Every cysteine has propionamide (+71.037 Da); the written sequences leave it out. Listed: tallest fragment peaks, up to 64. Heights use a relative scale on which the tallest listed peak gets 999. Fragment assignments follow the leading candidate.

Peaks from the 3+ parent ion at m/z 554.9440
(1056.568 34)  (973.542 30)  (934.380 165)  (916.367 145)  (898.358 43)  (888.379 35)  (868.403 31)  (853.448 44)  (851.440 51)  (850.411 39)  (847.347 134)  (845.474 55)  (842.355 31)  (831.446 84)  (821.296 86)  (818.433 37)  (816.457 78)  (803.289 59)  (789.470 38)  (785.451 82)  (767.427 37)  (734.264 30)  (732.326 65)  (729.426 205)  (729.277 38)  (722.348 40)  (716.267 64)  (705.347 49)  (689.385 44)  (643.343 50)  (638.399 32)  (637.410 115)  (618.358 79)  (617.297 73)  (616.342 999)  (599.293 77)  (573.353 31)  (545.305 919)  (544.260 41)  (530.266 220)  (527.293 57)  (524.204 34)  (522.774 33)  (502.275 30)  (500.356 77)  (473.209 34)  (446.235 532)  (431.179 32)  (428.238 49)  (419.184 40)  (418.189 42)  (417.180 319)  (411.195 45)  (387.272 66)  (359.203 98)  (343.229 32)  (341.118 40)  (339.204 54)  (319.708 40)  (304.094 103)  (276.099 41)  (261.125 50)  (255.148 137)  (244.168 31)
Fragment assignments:
255.148,y2-17
276.099,a2
304.094,b2
359.203,y3
417.180,b3
431.179,internal-LSDD
446.235,y4
527.293,y5-18
530.266,b4
545.305,y5
599.293,b5-18
616.342,y6
617.297,b5
729.426,y7
732.326,b6
816.457,y8
847.347,b7
916.367,b8-18
934.380,b8
Sequence: CELLSDDSLAVSSPR (99%)
Modified residues: only the fixed ones
Formula: C68H115N19O27S
Precursor mass error: +10.3 ppm
Backbone bonds with an ion: 11 of 14
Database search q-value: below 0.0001
Source protein: Acylamino-acid-releasing enzyme (APEH, P13798)
Protein positions: 292-306
Protein's organism: Homo sapiens
Measured neutral mass: 1661.810 Da
Order not fixed by the main ion series: C1-E2, S13-R15

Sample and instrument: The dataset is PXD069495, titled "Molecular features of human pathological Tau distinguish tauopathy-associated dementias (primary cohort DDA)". The sample under study is from Homo sapiens. Experimental condition: material: cerebral cortex; clinical group: chronic traumatic encephalopathy; extract: sarkosyl-insoluble fraction. Proteins were proteolysed with trypsin. Mass spectrometer: timsTOF Pro.